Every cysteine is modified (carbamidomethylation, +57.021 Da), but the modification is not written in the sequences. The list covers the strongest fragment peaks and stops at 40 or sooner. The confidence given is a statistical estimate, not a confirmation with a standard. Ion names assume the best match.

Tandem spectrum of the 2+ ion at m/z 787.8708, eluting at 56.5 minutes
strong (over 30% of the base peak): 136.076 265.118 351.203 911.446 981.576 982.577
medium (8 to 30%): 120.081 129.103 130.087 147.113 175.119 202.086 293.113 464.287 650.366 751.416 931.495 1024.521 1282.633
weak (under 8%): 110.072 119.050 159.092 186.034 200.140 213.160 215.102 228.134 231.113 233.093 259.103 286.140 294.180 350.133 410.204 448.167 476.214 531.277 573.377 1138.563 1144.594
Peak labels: y(1) +K (147.113) | y(2) +F (294.180) | y(3) +G (351.203) | y(4) +I (464.287) | y(5) +W (650.366) | y(6) +T (751.416) | y(7) +C (911.446) | y(8) +I (1024.521) | y(9) +N (1138.563) | y(11) +GS (1282.633) | b(2) +YE (293.113) | b(3) +G (350.133) | y(1)-H2O (129.103) | y(1)-NH3 (130.087) | a(2) (265.118) | internal NI-CO (200.140) | internal NI (228.134) | internal GSN (259.103) | internal CTW (448.167) | immonium F (120.081) | immonium Y (136.076) | immonium W (159.092)
Plausible peptides:
#1 YEGSNICTWIGFK | 99%
Error: +2.2 ppm | Share of listed intensity explained: 68% | From protein: Thioesterase family protein (OGH68_27430, A0ABY6ICU6) | Protein's organism: Streptomyces peucetius

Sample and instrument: The sample analysed here came from Streptomyces peucetius subsp. caesius. Cleaved with trypsin. Acquisition: HCD on Q Exactive HF.